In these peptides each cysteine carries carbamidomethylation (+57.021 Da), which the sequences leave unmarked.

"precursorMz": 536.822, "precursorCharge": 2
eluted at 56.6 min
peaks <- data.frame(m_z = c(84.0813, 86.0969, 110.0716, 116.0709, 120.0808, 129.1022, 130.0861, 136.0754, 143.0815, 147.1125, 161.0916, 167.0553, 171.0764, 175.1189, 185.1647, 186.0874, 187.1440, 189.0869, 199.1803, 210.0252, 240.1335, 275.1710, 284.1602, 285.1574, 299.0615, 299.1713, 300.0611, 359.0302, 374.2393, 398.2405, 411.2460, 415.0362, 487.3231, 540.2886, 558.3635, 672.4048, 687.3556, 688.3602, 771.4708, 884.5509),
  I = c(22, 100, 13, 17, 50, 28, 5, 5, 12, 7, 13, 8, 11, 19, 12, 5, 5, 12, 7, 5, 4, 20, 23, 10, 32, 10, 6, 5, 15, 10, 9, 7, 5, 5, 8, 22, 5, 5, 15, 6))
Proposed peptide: STLVNALVGAK [99%]
PTMs: none; Elemental formula: C47H85N13O15; Theoretical neutral mass: 1071.6288 Da; Explained intensity: 60%; Bond coverage: 8 of 10; Protein match: GTPase Era (era, A0A1I7N239); Location: 32-42; Order not shown by the fragments: S1-T2, G9-A10
Matched peaks:
  84.08 immonium K-17
  86.10 immonium L/I
  129.10 y1-18
  130.09 y1-17
  147.11 y1
  161.09 a2
  171.08 b2-18
  186.09 int(NA)
  189.09 b2
  275.17 y3
  284.16 b3-18
  285.16 int(VNA)
  299.17 int(NAL)
  374.24 y4
  398.24 int(LVNA)
  487.32 y5
  558.36 y6
  672.40 y7
  771.47 y8
  884.55 y9

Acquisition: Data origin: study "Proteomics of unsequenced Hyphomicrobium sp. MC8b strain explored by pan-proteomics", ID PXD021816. The biological source of the sample is Hyphomicrobium sp. MC8b. Digestion protease: trypsin. Spectra were acquired on Q Exactive HF.